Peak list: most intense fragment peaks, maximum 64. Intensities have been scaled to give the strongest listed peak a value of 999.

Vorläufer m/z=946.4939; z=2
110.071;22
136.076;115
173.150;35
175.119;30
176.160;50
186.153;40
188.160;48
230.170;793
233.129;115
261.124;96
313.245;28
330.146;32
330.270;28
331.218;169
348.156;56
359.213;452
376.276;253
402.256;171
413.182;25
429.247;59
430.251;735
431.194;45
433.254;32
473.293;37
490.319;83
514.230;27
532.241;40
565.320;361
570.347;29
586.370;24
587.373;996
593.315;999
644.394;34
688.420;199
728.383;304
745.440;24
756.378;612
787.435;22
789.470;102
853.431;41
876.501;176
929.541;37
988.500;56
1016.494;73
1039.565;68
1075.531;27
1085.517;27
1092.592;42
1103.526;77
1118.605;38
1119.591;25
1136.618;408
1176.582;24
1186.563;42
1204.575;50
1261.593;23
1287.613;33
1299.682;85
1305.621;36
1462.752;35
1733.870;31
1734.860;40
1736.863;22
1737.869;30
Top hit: (+229.16)-EAYYPYSTTPNK(+229.16) [very strong]
Modifications: a TMT 6/10/11-plex tag on the N-terminus and a TMT 6/10/11-plex tag on K12; Chemical formula: C82[13C]8H132N16[15N]2O26; Backbone bonds with an ion: 11 of 11; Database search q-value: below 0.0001; Organism: Drosophila melanogaster; Neutral mass: 1890.973 Da; Order not shown by the fragments: none
Assignments: 593.32 (b3), 587.37 (y3), 230.17 (whole tag), 430.25 (b2), 756.38 (b4), 359.21 (b1), 1136.62 (y8), 565.32 (a3), 728.38 (a4), 376.28 (y1), 688.42 (y4), 876.50 (y6), 402.26 (a2), 331.22 (a1), 233.13 (int(YP-CO)), 136.08 (imm. Y), 789.47 (y5), 261.12 (int(YP)), 1299.68 (y9), 490.32 (y2), 1103.53 (b7), 1016.49 (b6), 1039.57 (y7), 988.50 (a6), 348.16 (int(PYS)), 1204.58 (b8), 1186.56 (b8-H2O), 853.43 (b5), 1118.61 (y8-H2O), 473.29 (y2-NH3), 1305.62 (b9), 1462.75 (y10), 1287.61 (b9-H2O), 330.15 (int(PYS-H2O)), 570.35 (y3-NH3), 1075.53 (a7), 1085.52 (b7-H2O), 1119.59 (y8-NH3), 1176.58 (a8)

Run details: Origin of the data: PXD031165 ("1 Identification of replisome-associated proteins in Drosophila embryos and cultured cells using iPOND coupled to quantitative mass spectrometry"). Sampled organism(s): Drosophila melanogaster. Experimental condition: extract: iPOND streptavidin pull-down of EdU-labelled nascent chromatin; multiplexed conditions: EdU pulse and thymidine chase replicates. Protein digestion was performed with trypsin. Spectra were acquired by HCD fragmentation.